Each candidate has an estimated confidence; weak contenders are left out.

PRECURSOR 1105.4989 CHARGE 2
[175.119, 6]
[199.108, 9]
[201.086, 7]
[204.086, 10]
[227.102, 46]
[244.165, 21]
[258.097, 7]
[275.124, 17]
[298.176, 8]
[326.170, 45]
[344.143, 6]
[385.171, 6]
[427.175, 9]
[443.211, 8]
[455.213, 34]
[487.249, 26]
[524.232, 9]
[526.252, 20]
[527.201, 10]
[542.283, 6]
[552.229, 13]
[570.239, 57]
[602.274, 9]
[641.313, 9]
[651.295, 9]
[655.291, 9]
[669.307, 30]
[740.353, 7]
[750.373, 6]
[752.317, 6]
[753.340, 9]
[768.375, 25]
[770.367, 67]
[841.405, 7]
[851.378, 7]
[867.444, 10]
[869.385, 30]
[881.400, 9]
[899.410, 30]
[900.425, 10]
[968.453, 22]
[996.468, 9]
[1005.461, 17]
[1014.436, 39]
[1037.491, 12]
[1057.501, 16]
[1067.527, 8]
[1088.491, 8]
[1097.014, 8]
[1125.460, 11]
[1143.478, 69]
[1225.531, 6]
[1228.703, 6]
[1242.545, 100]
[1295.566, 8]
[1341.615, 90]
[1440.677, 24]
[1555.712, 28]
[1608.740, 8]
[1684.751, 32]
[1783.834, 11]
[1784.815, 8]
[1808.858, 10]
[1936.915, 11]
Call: AEPEVEDVVVEDEPADNEPK (99%)
Modified residues: none
Monoisotopic mass: 2208.9910 Da
Precursor mass error: -3.5 ppm
Explained intensity: 77%
Bond coverage: 14 of 19
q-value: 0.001
Taxon: Nasonia vitripennis
Specificity: one end was not made by the enzyme
Stretches of unproven order: A1-E2, P3-E4, P14-A15, N17-E18, P19-K20
Peak identities:
EP-CO internal: 199.108
b2: 201.086
EP internal: 227.102
y2: 244.165
PEV internal: 326.170
VED internal: 344.143
VEDV internal: 443.211
EPEV internal: 455.213
y4: 487.249
b5: 526.252
PEVED internal: 570.239
y5: 602.274
b6: 655.291
PEVEDV internal: 669.307
b7-H2O: 752.317
y7-NH3: 753.340
y7: 770.367
b8-H2O: 851.378
b8: 869.385
y8-H2O: 881.400
y8: 899.410
b9: 968.453
y18²⁺: 1005.461
y9: 1014.436
b10: 1067.527
y10-H2O: 1125.460
y10: 1143.478
y11-NH3: 1225.531
y11: 1242.545
y12: 1341.615
y13: 1440.677
y14: 1555.712
b15: 1608.740
y15: 1684.751
y16: 1783.834

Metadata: The sample originates from Nasonia vitripennis. Digestion was done with trypsin. Data acquired on Q Exactive HF.